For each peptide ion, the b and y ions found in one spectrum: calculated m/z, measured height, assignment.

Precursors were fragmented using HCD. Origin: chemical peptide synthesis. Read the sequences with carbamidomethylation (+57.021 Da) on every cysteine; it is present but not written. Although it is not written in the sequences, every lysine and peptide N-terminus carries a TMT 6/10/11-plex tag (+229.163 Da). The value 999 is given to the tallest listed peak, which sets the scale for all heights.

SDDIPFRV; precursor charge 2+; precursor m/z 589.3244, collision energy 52
274.1874:30 y2
317.2022:50 b1
421.2558:10 y3
431.2269:10 y7²⁺
432.2292:200 b2
518.3085:50 y4
547.2561:999 b3
631.3926:50 y5
660.3402:80 b4

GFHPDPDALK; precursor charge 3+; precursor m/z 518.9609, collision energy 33
286.1631:150 b3²⁺
287.1917:20 b1
334.6895:10 b4²⁺
376.2757:270 y1
386.7419:310 y5²⁺
392.2030:999 b5²⁺
434.2601:230 b2
440.7294:10 b6²⁺
444.2554:20 y6²⁺
489.3598:160 y2
492.7818:70 y7²⁺
498.2429:100 b7²⁺
533.7614:40 b8²⁺
560.3969:270 y3
571.3190:519 b3
675.4238:120 y4
772.4766:460 y5
783.3987:120 b5
887.5035:30 y6
984.5563:10 y7

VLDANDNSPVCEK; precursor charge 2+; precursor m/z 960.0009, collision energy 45
329.2386:899 b1
376.2757:370 y1
442.3227:290 b2
505.3183:140 y2
557.3496:999 b3
628.3867:140 b4
665.3490:280 y3
742.4297:100 b5
764.4174:40 y4
857.4566:250 b6
861.4702:150 y5
948.5022:30 y6
971.4995:90 b7
1058.5316:20 b8
1062.5452:10 y7

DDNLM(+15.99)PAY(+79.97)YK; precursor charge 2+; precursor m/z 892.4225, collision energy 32
345.1971:360 b1
376.2757:539 y1
460.2241:999 b2
475.7329:40 y5²⁺
539.3391:300 y2
574.2670:430 b3
687.3511:619 b4
782.3687:170 y3
834.3865:480 b5
853.4058:60 y4
931.4393:10 b6
950.4586:859 y5
1002.4764:30 b7
1097.4940:50 y6
1210.5781:30 y7
1245.5060:30 b8
1324.6210:50 y8
1408.5693:20 b9
1439.6479:20 y9

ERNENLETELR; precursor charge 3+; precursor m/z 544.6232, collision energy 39
175.1190:999 y1
258.1606:115 b2²⁺
288.2030:538 y2
315.1821:38 b3²⁺
359.2128:115 b1
379.7034:115 b4²⁺
417.2456:77 y3
436.7248:154 b5²⁺
493.2668:115 b6²⁺
515.3139:38 b2
518.2933:384 y4
557.7881:346 b7²⁺
608.3120:154 b8²⁺
637.3284:77 y10²⁺
647.3359:269 y5
672.8333:423 b9²⁺
729.3753:154 b10²⁺
760.4199:154 y6
874.4629:115 y7
1003.5055:115 y8

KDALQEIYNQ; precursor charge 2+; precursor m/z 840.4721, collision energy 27
147.0764:100 y1
261.1194:230 y2
424.1827:150 y3
507.8210:90 b5²⁺
537.2667:30 y4
572.3423:639 b6²⁺
587.4281:40 b1
628.8843:999 b7²⁺
666.3093:10 y5
702.4550:120 b2
710.4160:769 b8²⁺
767.4375:749 b9²⁺
773.4922:30 b3
794.3679:20 y6
886.5762:80 b4
978.4891:20 y8
1014.6348:60 b5
1143.6774:110 b6
1256.7615:170 b7
1419.8248:90 b8
1533.8677:20 b9

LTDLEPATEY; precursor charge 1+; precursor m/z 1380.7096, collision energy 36
343.2543:130 b1
444.3019:70 b2
559.3289:999 b3
580.2613:20 y5
672.4130:240 b4
801.4556:280 b5
898.5083:40 b6
969.5454:20 b7

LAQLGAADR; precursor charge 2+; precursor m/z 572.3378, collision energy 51
175.1190:999 y1
290.1459:50 y2
343.2543:450 b1
361.1830:40 y3
414.2914:450 b2
432.2201:30 y4
489.2416:80 y5
542.3500:549 b3
602.3256:40 y6
655.4340:70 b4
712.4555:130 b5
730.3842:10 y7
783.4926:10 b6
801.4213:40 y8

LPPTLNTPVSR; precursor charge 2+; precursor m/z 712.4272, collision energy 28
175.1190:30 y1
343.2543:999 b1
440.3070:30 b2
458.2722:20 y4
492.7773:30 y9²⁺
541.3036:699 y10²⁺
673.3628:20 y6
751.4915:10 b5
865.5345:10 b6
887.4945:10 y8
966.5822:40 b7
984.5472:50 y9
1081.6000:779 y10
1249.7354:20 b10

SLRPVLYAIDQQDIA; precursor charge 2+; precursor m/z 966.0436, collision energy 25
446.2245:20 y4
565.3502:10 b8²⁺
574.2831:40 y5
586.3874:30 b3
621.8922:30 b9²⁺
679.4057:330 b10²⁺
743.4350:60 b11²⁺
782.5086:10 b5
807.4643:170 b12²⁺
864.9777:999 b13²⁺
895.5927:20 b6
921.5198:589 b14²⁺
1058.6560:20 b7
1129.6931:20 b8
1242.7771:40 b9
1357.8041:50 b10
1485.8627:20 b11

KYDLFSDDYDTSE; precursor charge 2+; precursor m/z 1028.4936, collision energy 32
148.0604:60 y1
235.0925:180 y2
336.1401:50 y3
451.1671:10 y4
587.4281:100 b1
606.8551:100 b6²⁺
614.2304:10 y5
664.3685:460 b7²⁺
721.8820:999 b8²⁺
750.4915:30 b2
803.4137:140 b9²⁺
860.9272:769 b10²⁺
865.5184:200 b3
911.4510:120 b11²⁺
954.9670:40 b12²⁺
978.6024:60 b4
1125.6709:50 b5
1212.7029:20 b6
1327.7299:30 b7
1442.7567:30 b8

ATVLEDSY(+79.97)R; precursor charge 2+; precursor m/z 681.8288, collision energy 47
175.1190:789 y1
301.2073:579 b1
402.2550:769 b2
418.1486:130 y2
501.3234:729 b3
505.1806:999 y3
614.4075:300 b4
620.2076:170 y4
743.4501:110 b5
749.2502:30 y5
858.4770:170 b6
862.3342:60 y6
945.5090:20 b7
961.4026:20 y7
1062.4503:30 y8

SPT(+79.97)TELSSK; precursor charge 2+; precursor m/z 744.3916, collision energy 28
317.2022:999 b1
376.2757:260 y1
463.3078:140 y2
550.3398:260 y3
586.2941:60 y8²⁺
595.2690:120 b3
663.4238:280 y4
792.4664:190 y5
825.3593:40 b5
893.5141:709 y6
1171.5809:180 y8

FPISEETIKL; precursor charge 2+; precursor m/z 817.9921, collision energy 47
377.2386:999 b1
474.2914:160 b2
489.3598:470 y2
587.3754:120 b3
602.4438:120 y3
674.4075:80 b4
703.4915:100 y4
803.4501:80 b5
832.5341:40 y5
932.4927:80 b6
961.5767:20 y6
1033.5403:40 b7
1048.6088:60 y7
1146.6244:10 b8
1161.6929:10 y8
1258.7456:20 y9